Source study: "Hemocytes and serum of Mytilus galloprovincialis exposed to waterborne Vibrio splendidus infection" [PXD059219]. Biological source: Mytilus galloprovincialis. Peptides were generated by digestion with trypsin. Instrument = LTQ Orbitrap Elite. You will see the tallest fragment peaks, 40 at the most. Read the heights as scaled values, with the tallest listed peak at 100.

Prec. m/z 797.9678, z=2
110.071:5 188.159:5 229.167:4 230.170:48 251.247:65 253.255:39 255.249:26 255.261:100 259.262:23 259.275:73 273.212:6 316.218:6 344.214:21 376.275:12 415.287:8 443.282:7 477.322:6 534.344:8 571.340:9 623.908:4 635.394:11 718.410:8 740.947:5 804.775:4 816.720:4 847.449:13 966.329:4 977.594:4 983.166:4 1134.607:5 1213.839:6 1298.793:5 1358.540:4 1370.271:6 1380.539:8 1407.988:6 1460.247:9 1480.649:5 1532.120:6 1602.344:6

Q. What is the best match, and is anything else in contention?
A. (tmt)-NVQFEITGTK(tmt)
Confidence: confident

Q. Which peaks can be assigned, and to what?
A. y1 = 376.275 | y2 = 477.322 | y3 = 534.344 | y4 = 635.394 | b1 = 344.214 | b2 = 443.282 | b3 = 571.340 | b4 = 718.410 | b5 = 847.449 | a1 = 316.218 | a2 = 415.287 | cleaved tag = 230.170

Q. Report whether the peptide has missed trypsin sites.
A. No site was missed.